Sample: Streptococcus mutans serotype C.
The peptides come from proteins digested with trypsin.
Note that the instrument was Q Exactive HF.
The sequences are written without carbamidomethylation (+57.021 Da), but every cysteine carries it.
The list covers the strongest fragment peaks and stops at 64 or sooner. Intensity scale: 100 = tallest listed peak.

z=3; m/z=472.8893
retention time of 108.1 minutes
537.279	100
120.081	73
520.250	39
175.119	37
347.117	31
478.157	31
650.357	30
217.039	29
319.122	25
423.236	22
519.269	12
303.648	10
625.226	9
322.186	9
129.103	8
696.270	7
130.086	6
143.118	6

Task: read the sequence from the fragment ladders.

The 3+ precursor at m/z 472.8893 corresponds to a neutral mass of 1415.646 Da.

y-ion ladder, read starting at the C-terminus, from H2O plus a proton (19.018):
y1 175.119: +156.101 = R
y2 322.186: +147.067 = F
y3 423.236: +101.050 = T
y4 537.279: +114.043 = N
y5 650.357: +113.078 = L/I
Going from the last y ion to the whole peptide (MH+): 766.30 = a gap that this step does not resolve

b ladder, read from the N-terminal end, beginning with a proton (1.007):
b2 347.117: +346.110 = perhaps C(+57.02) + W (order unknown)
b3 478.157: +131.040 = M
b4 625.226: +147.069 = F
b5 696.270: +71.044 = A

b 696.270 plus y 650.357 differs from the neutral mass plus two protons by 71.03 = A

Reading, N- to C-terminus: (346.110 Da)MFAALNTFR (unresolved stretches are given as masses). Any L could be I.

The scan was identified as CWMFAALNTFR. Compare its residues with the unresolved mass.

346.110: C(+57.02)W, 346.110 by calculation
The whole peptide comes to 1415.648 Da, against 1415.646 measured.

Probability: 0.99
Annotation: 120.08 -> imm. F; 175.12 -> y1; 319.12 -> a2; 322.19 -> y2; 347.12 -> b2; 423.24 -> y3; 478.16 -> b3; 519.27 -> y4-18; 520.25 -> y4-17; 537.28 -> y4; 625.23 -> b4; 650.36 -> y5; 696.27 -> b5